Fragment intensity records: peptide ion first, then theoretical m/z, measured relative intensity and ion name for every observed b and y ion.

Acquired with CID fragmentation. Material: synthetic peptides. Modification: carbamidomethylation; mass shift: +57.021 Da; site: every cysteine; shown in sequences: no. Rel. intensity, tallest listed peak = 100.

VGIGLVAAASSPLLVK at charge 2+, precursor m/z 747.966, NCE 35
	246.181:5% <y2>
	270.181:2% <b3>
	327.203:6% <b4>
	359.265:5% <y3>
	440.287:18% <b5>
	472.349:1% <y4>
	528.327:1% <y11++>
	539.355:25% <b6>
	569.402:45% <y5>
	584.869:1% <y12++>
	610.392:21% <b7>
	613.379:1% <y13++>
	656.434:63% <y6>
	669.921:3% <y14++>
	681.429:32% <b8>
	698.432:1% <y15++>
	743.466:1% <y7>
	752.466:2% <b9>
	814.503:76% <y8>
	839.499:19% <b10>
	885.540:65% <y9>
	926.531:7% <b11>
	956.578:100% <y10>
	1023.583:1% <b12>
	1055.646:46% <y11>
	1136.667:7% <b13>
	1168.730:4% <y12>
	1225.751:7% <y13>
	1249.751:12% <b14>
	1338.836:1% <y14>
	1348.820:15% <b15>

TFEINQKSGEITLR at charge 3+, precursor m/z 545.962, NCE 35
	175.119:3% <y1>
	195.129:1% <y3++>
	249.123:100% <b2>
	251.671:5% <y4++>
	288.203:7% <y2>
	316.192:2% <y5++>
	378.166:47% <b3>
	388.219:4% <y7++>
	389.251:43% <y3>
	431.227:7% <b7++>
	452.267:21% <y8++>
	474.743:14% <b8++>
	491.250:25% <b4>
	502.335:45% <y4>
	503.254:17% <b9++>
	516.296:12% <y9++>
	567.775:19% <b10++>
	573.317:98% <y10++>
	605.293:5% <b5>
	631.377:31% <y5>
	674.841:7% <b12++>
	688.399:69% <y6>
	731.383:3% <b13++>
	733.352:10% <b6>
	767.915:42% <y13++>
	775.431:26% <y7>
	861.446:4% <b7>
	903.526:3% <y8>
	948.479:2% <b8>
	1005.500:2% <b9>
	1031.584:1% <y9>
	1134.543:6% <b10>
	1145.627:1% <y10>
	1247.627:1% <b11>

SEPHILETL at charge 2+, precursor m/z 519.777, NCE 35
	217.082:37% <b2>
	226.100:1% <b4++>
	233.150:45% <y2>
	314.135:1% <b3>
	339.184:1% <b6++>
	362.192:17% <y3>
	363.213:2% <y6++>
	403.706:4% <b7++>
	411.740:31% <y7++>
	451.194:6% <b4>
	454.230:75% <b8++>
	475.276:26% <y4>
	476.261:7% <y8++>
	564.278:17% <b5>
	588.360:4% <y5>
	677.362:39% <b6>
	725.419:1% <y6>
	806.404:84% <b7>
	822.472:100% <y7>
	907.452:51% <b8>
	951.515:1% <y8>

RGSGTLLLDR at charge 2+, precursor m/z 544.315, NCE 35
	175.119:34% <y1>
	214.130:1% <b2>
	230.119:1% <b5++>
	286.661:1% <b6++>
	290.146:2% <y2>
	301.162:1% <b3>
	315.203:1% <y5++>
	343.203:1% <b7++>
	358.183:1% <b4>
	394.237:1% <y7++>
	403.230:3% <y3>
	457.259:1% <b9++>
	459.231:4% <b5>
	466.264:1% <y9++>
	516.314:4% <y4>
	572.315:13% <b6>
	629.398:3% <y5>
	685.399:26% <b7>
	730.446:2% <y6>
	787.467:3% <y7>
	798.483:17% <b8>
	874.499:6% <y8>
	913.510:100% <b9>
	931.521:23% <y9>

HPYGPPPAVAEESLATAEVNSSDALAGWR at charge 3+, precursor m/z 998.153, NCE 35
	301.674:3% <y5++>
	325.158:1% <b6++>
	337.193:1% <y6++>
	361.198:3% <y2>
	398.182:1% <b3>
	409.203:1% <b8++>
	418.220:33% <y3>
	438.222:2% <y8++>
	489.257:35% <y4>
	552.257:5% <b5>
	558.777:4% <b11++>
	588.294:2% <y11++>
	602.341:15% <y5>
	623.299:2% <b12++>
	652.815:7% <y12++>
	673.378:11% <y6>
	688.334:2% <y13++>
	723.357:8% <b14++>
	738.857:2% <y14++>
	746.362:4% <b7>
	758.875:19% <b15++>
	774.376:11% <y15++>
	788.405:16% <y7>
	809.399:13% <b16++>
	817.399:2% <b8>
	830.918:6% <y16++>
	844.918:11% <b17++>
	874.434:7% <y17++>
	875.437:13% <y8>
	909.439:27% <b18++>
	958.973:42% <b19++>
	962.469:33% <y9>
	987.505:1% <b10>
	1003.477:2% <y19++>
	1015.995:10% <b20++>
	1059.510:16% <b21++>
	1076.512:33% <y10>
	1088.529:8% <y21++>
	1103.027:13% <b22++>
	1116.547:11% <b11>
	1175.580:26% <y11>
	1196.059:20% <b24++>
	1221.101:1% <y24++>
	1288.119:100% <b26++>
	1304.623:16% <y12>
	1375.660:14% <y13>
	1379.670:10% <y27++>
	1409.670:83% <b28++>
	1428.196:2% <y28++>
	1445.706:1% <b14>
	1476.708:9% <y14>
	1516.743:1% <b15>
	1547.745:2% <y15>
	1617.791:6% <b16>
	1660.829:1% <y16>
	1688.828:1% <b17>

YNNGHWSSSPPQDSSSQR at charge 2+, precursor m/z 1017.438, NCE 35
	303.178:1% <y2>
	392.156:1% <b3>
	449.178:1% <b4>
	477.242:1% <y4>
	501.236:1% <y9++>
	517.210:1% <b9++>
	564.274:29% <y5>
	565.736:1% <b10++>
	586.237:13% <b5>
	588.268:1% <y11++>
	614.263:1% <b11++>
	678.292:1% <b12++>
	679.301:7% <y6>
	724.824:1% <y13++>
	735.805:1% <b13++>
	772.316:25% <b6>
	793.353:4% <y14++>
	807.359:2% <y7>
	821.864:6% <y15++>
	859.348:11% <b7>
	866.353:1% <b16++>
	904.412:11% <y8>
	930.383:1% <b17++>
	935.907:4% <y17++>
	946.380:10% <b8>
	1001.465:100% <y9>
	1033.412:22% <b9>
	1088.497:27% <y10>
	1130.465:3% <b10>
	1175.529:23% <y11>
	1227.518:1% <b11>
	1262.561:54% <y12>
	1355.576:4% <b12>
	1448.640:27% <y13>
	1470.603:21% <b13>
	1557.635:1% <b14>
	1585.699:1% <y14>
	1642.720:1% <y15>
	1644.667:1% <b15>
	1731.699:1% <b16>
	1859.758:2% <b17>

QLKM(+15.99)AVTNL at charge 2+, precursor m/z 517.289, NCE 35
	242.150:5% <b2>
	246.145:17% <y2>
	259.144:2% <b4++>
	344.197:2% <b6++>
	347.193:51% <y3>
	370.245:5% <b3>
	394.720:8% <b7++>
	396.718:5% <y7++>
	446.261:12% <y4>
	451.742:100% <b8++>
	453.260:3% <y8++>
	588.317:3% <b5>
	664.333:4% <y6>
	687.386:33% <b6>
	788.433:16% <b7>
	792.428:10% <y7>
	902.476:8% <b8>
	905.512:1% <y8>

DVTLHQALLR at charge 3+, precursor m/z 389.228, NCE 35
	144.605:1% <y2++>
	175.119:10% <y1>
	201.147:3% <y3++>
	215.103:100% <b2>
	236.666:1% <y4++>
	283.650:2% <b5++>
	288.203:11% <y2>
	300.695:7% <y5++>
	316.150:13% <b3>
	383.198:1% <b7++>
	401.287:14% <y3>
	429.234:1% <b4>
	439.740:3% <b8++>
	496.282:2% <b9++>
	525.825:5% <y9++>
	566.293:2% <b5>
	600.383:4% <y5>
	694.352:1% <b6>
	737.442:1% <y6>
	765.389:1% <b7>
	850.526:1% <y7>

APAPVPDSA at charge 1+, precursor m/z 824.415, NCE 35
	240.134:2% <b3>
	292.114:1% <y3>
	337.187:5% <b4>
	389.167:84% <y4>
	436.255:76% <b5>
	488.235:2% <y5>
	533.308:2% <b6>
	585.288:100% <y6>
	648.335:26% <b7>
	656.325:20% <y7>
	735.367:10% <b8>
	753.378:8% <y8>

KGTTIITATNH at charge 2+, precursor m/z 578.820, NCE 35
	186.124:7% <b2>
	251.155:2% <b5++>
	270.120:20% <y2>
	272.130:1% <y5++>
	287.171:8% <b3>
	358.221:1% <b7++>
	371.167:20% <y3>
	385.214:1% <y7++>
	388.219:6% <b4>
	435.738:2% <y8++>
	442.204:26% <y4>
	444.263:2% <b9++>
	486.261:3% <y9++>
	501.285:32% <b10++>
	501.303:32% <b5>
	514.772:3% <y10++>
	543.252:83% <y5>
	614.387:46% <b6>
	656.336:92% <y6>
	715.435:19% <b7>
	769.420:33% <y7>
	786.472:29% <b8>
	870.468:26% <y8>
	887.520:31% <b9>
	971.516:14% <y9>
	1001.563:100% <b10>
	1028.537:56% <y10>

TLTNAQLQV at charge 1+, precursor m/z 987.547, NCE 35
	316.187:1% <b3>
	359.229:2% <y3>
	430.230:2% <b4>
	487.287:16% <y4>
	501.267:12% <b5>
	558.325:9% <y5>
	629.325:39% <b6>
	672.367:13% <y6>
	742.409:100% <b7>
	773.415:33% <y7>
	870.468:95% <b8>
	886.499:1% <y8>

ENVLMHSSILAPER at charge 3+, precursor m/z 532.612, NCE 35
	175.119:1% <y1>
	201.111:9% <y3++>
	236.629:7% <y4++>
	244.093:2% <b2>
	293.171:22% <y5++>
	304.162:2% <y2>
	343.161:3% <b3>
	349.713:6% <y6++>
	362.676:1% <b6++>
	393.229:1% <y7++>
	401.214:100% <y3>
	406.192:1% <b7++>
	436.745:1% <y8++>
	449.708:2% <b8++>
	456.245:1% <b4>
	472.251:77% <y4>
	505.275:11% <y9++>
	506.250:13% <b9++>
	562.792:22% <b10++>
	570.795:28% <y10++>
	585.336:68% <y5>
	587.286:2% <b5>
	598.311:25% <b11++>
	627.337:26% <y11++>
	676.871:10% <y12++>
	698.420:7% <y6>
	711.358:1% <b13++>
	724.345:1% <b6>
	785.452:1% <y7>
	872.484:1% <y8>
	898.409:3% <b8>
	1011.493:5% <b9>
	1124.577:1% <b10>
	1195.614:1% <b11>